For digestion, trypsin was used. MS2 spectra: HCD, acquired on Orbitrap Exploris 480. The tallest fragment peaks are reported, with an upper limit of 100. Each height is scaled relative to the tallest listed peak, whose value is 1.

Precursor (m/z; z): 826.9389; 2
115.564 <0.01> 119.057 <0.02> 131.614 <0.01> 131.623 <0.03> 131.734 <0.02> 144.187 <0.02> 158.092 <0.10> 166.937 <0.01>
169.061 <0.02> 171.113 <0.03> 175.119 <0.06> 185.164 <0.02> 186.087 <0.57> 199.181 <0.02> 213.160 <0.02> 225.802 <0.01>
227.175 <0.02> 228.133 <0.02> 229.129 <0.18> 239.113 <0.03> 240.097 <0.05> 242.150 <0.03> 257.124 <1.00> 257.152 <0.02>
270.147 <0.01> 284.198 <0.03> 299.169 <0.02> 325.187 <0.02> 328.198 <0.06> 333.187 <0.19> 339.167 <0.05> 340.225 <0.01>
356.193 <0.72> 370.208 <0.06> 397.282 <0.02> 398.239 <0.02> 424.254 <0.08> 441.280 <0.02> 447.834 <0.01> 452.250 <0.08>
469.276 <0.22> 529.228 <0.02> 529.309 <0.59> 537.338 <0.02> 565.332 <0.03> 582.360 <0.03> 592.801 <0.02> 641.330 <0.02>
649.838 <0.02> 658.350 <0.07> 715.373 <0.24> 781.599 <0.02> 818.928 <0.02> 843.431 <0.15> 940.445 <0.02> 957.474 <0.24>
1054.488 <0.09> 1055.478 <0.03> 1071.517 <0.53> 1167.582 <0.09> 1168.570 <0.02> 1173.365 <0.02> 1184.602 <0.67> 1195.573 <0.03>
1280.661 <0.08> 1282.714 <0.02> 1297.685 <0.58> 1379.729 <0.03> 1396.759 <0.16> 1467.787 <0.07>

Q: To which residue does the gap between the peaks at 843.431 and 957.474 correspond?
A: A difference of 114.043 is observed; it matches asparagine (N), residue mass 114.043.

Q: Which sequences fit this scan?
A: NAAVILNNQGEPVGTR
How sure: very strong, 99%
Other candidates: none found

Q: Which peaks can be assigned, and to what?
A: 158.092: a2+, 169.061: b2-NH3+, 171.113: internal AV, 175.119: y1+, 185.164: internal VI-CO, 186.087: b2+, 199.181: internal IL-CO, 213.160: internal VI, 227.175: internal IL, 228.133: internal LN, 229.129: a3+, 239.113: b3-H2O+, 240.097: b3-NH3+, 242.150: internal AAV, 257.124: b3+, 284.198: internal AVI, 328.198: a4+, 333.187: y3+, 339.167: b4-NH3+, 356.193: b4+, 397.282: internal AVIL, 441.280: a5+, 452.250: b5-NH3+, 469.276: b5+, 529.309: y5+, 565.332: b6-NH3+, 582.360: b6+, 592.801: y11++, 641.330: y6-NH3+, 658.350: y6+, 715.373: y7+, 843.431: y8+, 940.445: y9-NH3+, 957.474: y9+, 1054.488: y10-NH3+, 1071.517: y10+, 1167.582: y11-NH3+, 1184.602: y11+, 1280.661: y12-NH3+, 1297.685: y12+, 1379.729: y13-NH3+, 1396.759: y13+, 1467.787: y14+

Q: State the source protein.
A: Large ribosomal subunit protein uL14 (rplN, A1B037), residues 82 to 97.

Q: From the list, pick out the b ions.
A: b2, b3, b4, b5 and b6.

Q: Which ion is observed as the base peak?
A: Ion b3+ is the peak at m/z 257.124: the first 3 residues (NAA), charge 1+.